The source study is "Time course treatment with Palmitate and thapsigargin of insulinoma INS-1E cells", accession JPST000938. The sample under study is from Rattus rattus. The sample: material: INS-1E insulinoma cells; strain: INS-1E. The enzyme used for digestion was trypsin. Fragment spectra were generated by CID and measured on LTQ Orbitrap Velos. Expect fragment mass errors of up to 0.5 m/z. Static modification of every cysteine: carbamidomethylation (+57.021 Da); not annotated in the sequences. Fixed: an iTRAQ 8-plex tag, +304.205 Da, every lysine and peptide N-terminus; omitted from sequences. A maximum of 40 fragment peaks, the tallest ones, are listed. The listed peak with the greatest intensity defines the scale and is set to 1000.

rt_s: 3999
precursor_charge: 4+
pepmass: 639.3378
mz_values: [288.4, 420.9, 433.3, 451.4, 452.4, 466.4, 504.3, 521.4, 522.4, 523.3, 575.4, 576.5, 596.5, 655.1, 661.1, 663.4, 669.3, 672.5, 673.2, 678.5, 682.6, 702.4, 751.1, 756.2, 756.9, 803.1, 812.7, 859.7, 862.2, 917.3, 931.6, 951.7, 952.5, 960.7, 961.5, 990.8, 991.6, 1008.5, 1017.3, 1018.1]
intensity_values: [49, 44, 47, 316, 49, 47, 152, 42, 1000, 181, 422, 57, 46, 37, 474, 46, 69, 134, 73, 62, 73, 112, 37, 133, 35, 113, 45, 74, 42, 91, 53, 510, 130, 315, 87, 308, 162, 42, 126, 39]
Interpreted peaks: y2 = 522.4 | b14-H2O^2 = 951.7 | b9-H2O^2 = 661.1 | b3 = 575.4 | y1 = 451.4 | b14^2 = 960.7 | y14^2 = 990.8 | y2 M+1 = 523.3 | b2 = 504.3 | b4 = 672.5 | y10^2 = 756.2 | b15^2 or y15-H2O^2 = 1017.3 | b11^2 = 803.1 | b13^2 = 917.3 | b12^2 = 859.7 | y9^2 = 682.6 | b3 M+1 = 576.5 | b6 = 931.6 | y1 M+1 = 452.4 | b8^2 = 596.5 | y11^2 = 812.7 | y12^2 = 862.2
Proposed peptide: QAAPCVLFFDELDSIAK, carrying a sodium ion in place of a proton (+21.982 Da) at an undetermined site
Reliability: 0.90
Competing matches: nothing close